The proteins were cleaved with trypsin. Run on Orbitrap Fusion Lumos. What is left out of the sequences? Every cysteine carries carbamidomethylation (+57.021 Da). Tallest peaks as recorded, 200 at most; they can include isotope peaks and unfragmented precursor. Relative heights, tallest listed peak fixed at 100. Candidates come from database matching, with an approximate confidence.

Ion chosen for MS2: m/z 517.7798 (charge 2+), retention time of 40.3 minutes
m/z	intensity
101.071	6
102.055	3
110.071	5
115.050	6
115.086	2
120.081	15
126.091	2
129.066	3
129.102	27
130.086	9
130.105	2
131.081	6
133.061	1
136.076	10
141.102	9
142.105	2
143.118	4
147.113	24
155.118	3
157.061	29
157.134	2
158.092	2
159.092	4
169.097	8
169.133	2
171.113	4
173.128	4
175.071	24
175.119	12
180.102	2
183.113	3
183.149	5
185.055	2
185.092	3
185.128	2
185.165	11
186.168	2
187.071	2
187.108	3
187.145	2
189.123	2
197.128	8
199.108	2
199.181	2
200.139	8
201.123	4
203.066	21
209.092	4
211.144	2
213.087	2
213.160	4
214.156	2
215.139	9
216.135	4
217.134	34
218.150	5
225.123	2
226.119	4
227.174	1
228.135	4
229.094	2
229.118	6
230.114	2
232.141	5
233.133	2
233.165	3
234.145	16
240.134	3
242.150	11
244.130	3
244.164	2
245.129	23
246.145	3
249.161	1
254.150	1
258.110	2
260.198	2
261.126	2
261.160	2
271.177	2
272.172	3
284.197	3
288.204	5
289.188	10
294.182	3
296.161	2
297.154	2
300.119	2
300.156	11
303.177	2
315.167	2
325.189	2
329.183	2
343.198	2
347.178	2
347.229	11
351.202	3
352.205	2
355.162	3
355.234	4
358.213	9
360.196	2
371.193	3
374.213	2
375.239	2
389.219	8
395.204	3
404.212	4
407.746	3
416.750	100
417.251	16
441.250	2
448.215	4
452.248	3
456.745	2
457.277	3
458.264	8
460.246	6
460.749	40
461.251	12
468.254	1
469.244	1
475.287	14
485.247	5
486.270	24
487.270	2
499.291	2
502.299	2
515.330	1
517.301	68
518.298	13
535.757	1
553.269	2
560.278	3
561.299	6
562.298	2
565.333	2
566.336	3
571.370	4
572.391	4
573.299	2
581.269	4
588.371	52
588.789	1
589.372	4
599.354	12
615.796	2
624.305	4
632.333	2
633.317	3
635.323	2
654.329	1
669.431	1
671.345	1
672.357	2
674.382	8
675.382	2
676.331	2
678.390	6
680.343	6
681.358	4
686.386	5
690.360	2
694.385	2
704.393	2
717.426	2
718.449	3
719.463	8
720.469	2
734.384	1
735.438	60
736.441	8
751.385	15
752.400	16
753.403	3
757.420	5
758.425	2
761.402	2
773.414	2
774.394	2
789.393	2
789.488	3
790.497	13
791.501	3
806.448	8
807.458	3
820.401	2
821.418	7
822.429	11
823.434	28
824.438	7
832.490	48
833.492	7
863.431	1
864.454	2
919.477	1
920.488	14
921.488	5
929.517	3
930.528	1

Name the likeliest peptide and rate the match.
{"SDPFLQLSK": "near certain"}

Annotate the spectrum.
y7 2+ at 416.750 | y6 at 735.438 | y5 at 588.371 | y7 at 832.490 | y1-H2O at 129.102 | y1 at 147.113 | internal PFLQ at 486.270 | a2 at 175.071 | b2 at 203.066 | y7 2+ isotope at 417.251 | y2 at 234.145 | imm F at 120.081 | y4 at 475.287 | internal PFLQL at 599.354 | y3 at 347.229 | internal PFL at 358.213 | y1-NH3 at 130.086 | y4-NH3 at 458.264 | y6 isotope at 736.441 | internal FLQ at 389.219 | y7 isotope at 833.492 | imm Q at 101.071 | internal PFLQLS at 686.386 | internal LQL at 355.234 | y5 isotope at 589.372 | y2-H2O at 216.135 | y8-H2O at 929.517 | y4-H2O at 457.277 | y7-H2O 2+ at 407.746 | b3 at 300.119 | y1-H2O isotope at 130.105 | internal QLS at 329.183 | internal FLQL at 502.299 | y6-H2O at 717.426 | internal PFLQ isotope at 487.270 | b2-H2O at 185.055 | y8-H2O isotope at 930.528

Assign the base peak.
The ion at m/z 416.750 is y7 2+, corresponding to the last 7 residues (PFLQLSK), charge 2+.

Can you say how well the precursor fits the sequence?
m/z (calc) = 517.7795; error = +0.6 ppm.

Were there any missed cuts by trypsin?
There are none.